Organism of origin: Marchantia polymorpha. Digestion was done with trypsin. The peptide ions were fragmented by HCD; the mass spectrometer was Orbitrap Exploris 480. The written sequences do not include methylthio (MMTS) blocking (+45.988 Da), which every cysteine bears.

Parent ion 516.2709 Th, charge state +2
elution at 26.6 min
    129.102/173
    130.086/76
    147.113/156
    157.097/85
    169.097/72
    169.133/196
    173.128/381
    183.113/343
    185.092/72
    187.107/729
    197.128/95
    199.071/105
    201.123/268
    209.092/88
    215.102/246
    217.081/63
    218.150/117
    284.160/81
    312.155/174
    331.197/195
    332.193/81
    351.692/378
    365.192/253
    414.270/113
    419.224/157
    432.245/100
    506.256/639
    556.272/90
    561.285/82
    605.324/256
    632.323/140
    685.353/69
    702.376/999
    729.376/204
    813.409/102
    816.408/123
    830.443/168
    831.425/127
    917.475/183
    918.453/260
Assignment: LSEPVSSNAK, probability 99%
PTMs: none; Precursor error: -2.2 ppm; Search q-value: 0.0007; From protein: 3-hydroxyacyl-CoA dehydrogenase (Mp_5g19260, A0AAF6BK05); Species: Marchantia polymorpha; Measured neutral mass: 1030.527 Da; Order not fixed by the main ion series: none
Labelled peaks: y1-18 (129.102); y1-17 (130.086); y1 (147.113); int(VS-18) (169.097); int(PV-28) (169.133); a2 (173.128); b2-18 (183.113); int(VS) (187.107); int(PV) (197.128); int(SE-18) (199.071); b2 (201.123); int(SE) (217.081); y2 (218.150); int(PVS) (284.160); b3-18 (312.155); y3 (332.193); y7^2 (351.692); y4 (419.224); y5 (506.256); int(PVSSNA) (556.272); y6 (605.324); y7-17 (685.353); y7 (702.376); y8-18 (813.409); y8 (831.425); y9 (918.453)
Another precursor seems to contribute: DVSPAETPSK [z=2] - b2 (215.102); y3 (331.197); y4 (432.245); y5 (561.285); y6 (632.323); y7 (729.376); y8 (816.408)